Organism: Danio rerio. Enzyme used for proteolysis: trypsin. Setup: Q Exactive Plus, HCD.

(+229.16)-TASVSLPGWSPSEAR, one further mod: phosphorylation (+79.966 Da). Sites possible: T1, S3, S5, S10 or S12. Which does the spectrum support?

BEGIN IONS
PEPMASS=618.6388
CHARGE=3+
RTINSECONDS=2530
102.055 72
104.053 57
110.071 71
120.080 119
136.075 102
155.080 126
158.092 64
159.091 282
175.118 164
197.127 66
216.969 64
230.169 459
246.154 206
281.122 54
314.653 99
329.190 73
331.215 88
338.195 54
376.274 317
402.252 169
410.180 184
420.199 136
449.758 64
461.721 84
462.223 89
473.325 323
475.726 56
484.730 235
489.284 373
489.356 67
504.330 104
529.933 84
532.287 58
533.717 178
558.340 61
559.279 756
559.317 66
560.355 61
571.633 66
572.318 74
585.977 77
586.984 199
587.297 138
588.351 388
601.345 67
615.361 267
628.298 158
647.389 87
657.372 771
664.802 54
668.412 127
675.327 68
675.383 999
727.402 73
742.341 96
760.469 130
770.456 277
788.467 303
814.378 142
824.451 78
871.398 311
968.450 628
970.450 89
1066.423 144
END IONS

Compatible with y4 at 462.223 and y5 at 559.279: S10. Not compatible: S12. What is seen for y9^2 at 533.717, b5 at 675.383 and b6 at 788.467 fits S10 and does not fit S5. For b3 at 489.284, b4 at 588.351 and b5 at 675.383, S10 gives a match and placement on S3 gives none. Assigned site S10: (+229.16)-TASVSLPGWS(+79.97)PSEAR.

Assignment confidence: 99%
Identified fragments: 175.118 y1, 246.154 y2, 462.223 y4, 559.279 y5, 1066.423 y9, 533.717 y9^2, 331.215 b1, 402.252 b2, 489.284 b3, 588.351 b4, 675.383 b5, 788.467 b6, 158.092 y1-17, 628.298 y6-98, 314.653 y6-98^2, 814.378 y7-98, 871.398 y8-98, 968.450 y9-98, 484.730 y9-98^2, 657.372 b5-18, 770.456 b6-18, 560.355 a4, 647.389 a5, 760.469 a6, 585.977 parent-98^3, 155.080 internal PG, 102.055 E immonium, 159.091 W immonium, 230.169 tag ion